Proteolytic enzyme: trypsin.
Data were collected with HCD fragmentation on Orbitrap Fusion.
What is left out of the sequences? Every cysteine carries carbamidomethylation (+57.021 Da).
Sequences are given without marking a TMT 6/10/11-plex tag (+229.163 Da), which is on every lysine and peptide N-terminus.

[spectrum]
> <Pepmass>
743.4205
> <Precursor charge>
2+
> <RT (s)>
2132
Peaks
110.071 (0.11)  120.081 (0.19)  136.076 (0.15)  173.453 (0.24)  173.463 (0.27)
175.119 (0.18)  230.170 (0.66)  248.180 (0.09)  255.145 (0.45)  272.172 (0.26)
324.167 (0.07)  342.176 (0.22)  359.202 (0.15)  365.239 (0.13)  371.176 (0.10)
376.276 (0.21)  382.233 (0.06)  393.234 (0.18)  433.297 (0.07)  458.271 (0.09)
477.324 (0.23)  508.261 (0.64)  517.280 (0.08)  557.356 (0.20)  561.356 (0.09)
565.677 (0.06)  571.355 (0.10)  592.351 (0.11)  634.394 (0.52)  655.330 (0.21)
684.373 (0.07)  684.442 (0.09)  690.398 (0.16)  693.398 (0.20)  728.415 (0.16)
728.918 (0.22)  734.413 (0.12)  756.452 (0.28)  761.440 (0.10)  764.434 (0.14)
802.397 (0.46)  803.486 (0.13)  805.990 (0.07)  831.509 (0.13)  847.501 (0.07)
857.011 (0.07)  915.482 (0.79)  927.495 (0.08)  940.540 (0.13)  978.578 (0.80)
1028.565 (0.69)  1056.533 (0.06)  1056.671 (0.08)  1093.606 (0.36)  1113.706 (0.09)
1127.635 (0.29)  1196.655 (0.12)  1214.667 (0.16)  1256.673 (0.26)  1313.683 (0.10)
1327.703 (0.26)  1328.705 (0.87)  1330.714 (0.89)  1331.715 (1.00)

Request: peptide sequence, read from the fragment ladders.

Converting the precursor at m/z 743.4205 (2+) to neutral mass gives 1484.826 Da.

y ions in order from the C-terminus, measured from water plus a proton (19.018):
y1 175.119: +156.101 = R
y2 272.172: +97.053 = P
y3 359.202: +87.030 = S
y4 458.271: +99.069 = V
y5 571.355: +113.084 = L/I
y6 684.442: +113.087 = L/I
y7 831.509: +147.067 = F
y8 978.578: +147.069 = F
y9 1093.606: +115.028 = D
From the last y ion up to MH+: 392.23 = Y with the terminal +229.16

Series: b; read from: N-terminus; start: a proton (1.007):
b1 393.234: +392.227 = Y with the terminal +229.16
b2 508.261: +115.027 = D
b3 655.330: +147.069 = F
b4 802.397: +147.067 = F
b5 915.482: +113.085 = L/I
b6 1028.565: +113.083 = L/I
b7 1127.635: +99.070 = V
b8 1214.667: +87.032 = S
From: last b ion; to: whole peptide (MH+ - H2O); difference: 253.16 = possibly P + R

The assignment is YDFFLLVSPR, and calculation gives its mass as 1484.823 Da. The mass differences alone cannot distinguish L from I.

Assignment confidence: secure, 99%
Peak annotations:
imm(F): 120.081
imm(Y): 136.076
y1: 175.119
cleaved tag: 230.170
y2-NH3: 255.145
y2: 272.172
y3-NH3: 342.176
y3: 359.202
a1: 365.239
b1: 393.234
y4: 458.271
b2: 508.261
y5: 571.355
b3: 655.330
y6: 684.442
precursor-H2O++: 734.413
b4: 802.397
y7: 831.509
b5: 915.482
y8: 978.578
b6: 1028.565
y9: 1093.606
b7: 1127.635
b8-H2O: 1196.655
b8: 1214.667